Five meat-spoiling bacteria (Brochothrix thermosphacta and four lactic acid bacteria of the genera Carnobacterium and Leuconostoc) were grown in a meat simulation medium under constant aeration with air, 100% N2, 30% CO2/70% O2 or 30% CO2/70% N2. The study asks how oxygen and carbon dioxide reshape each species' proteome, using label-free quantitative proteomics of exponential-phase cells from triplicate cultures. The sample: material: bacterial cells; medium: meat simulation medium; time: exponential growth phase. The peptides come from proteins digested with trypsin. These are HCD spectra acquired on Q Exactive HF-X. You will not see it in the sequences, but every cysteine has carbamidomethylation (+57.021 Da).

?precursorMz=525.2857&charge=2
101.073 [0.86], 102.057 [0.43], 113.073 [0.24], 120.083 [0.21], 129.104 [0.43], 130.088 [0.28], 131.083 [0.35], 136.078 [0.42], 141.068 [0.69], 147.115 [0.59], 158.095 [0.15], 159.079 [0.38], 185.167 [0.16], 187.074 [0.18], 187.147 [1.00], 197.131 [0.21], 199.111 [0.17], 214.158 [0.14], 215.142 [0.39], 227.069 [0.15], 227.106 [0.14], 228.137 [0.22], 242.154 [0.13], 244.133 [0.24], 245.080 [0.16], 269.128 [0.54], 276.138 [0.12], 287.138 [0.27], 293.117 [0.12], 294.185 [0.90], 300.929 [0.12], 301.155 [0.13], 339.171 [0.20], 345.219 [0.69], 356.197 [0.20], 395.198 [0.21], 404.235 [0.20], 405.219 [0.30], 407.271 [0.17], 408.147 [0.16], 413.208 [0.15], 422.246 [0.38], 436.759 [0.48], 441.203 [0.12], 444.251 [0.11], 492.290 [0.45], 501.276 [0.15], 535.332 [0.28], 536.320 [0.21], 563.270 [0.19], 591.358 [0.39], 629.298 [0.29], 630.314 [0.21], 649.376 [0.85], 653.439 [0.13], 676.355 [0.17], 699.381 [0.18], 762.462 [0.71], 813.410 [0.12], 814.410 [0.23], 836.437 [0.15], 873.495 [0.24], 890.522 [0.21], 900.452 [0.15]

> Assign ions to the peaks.
mz,ion
147.115,y1
345.219,y3
492.290,y4
591.358,y5
245.080,b2
129.104,y1-H2O
130.088,y1-NH3
227.069,b2-H2O
441.203,b4-H2O
102.057,a1
120.083,Imm-F

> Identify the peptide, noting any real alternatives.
{"EDTIVFPTK": 0.99}
Probably mixed in: KDTVGEEDYEIFK, 3+, precursor 524.93. Ions: b2 244.133, y2 294.185, y3 407.271, b4 444.251, b5 501.276, b6 630.314, y5 699.381, y6 814.410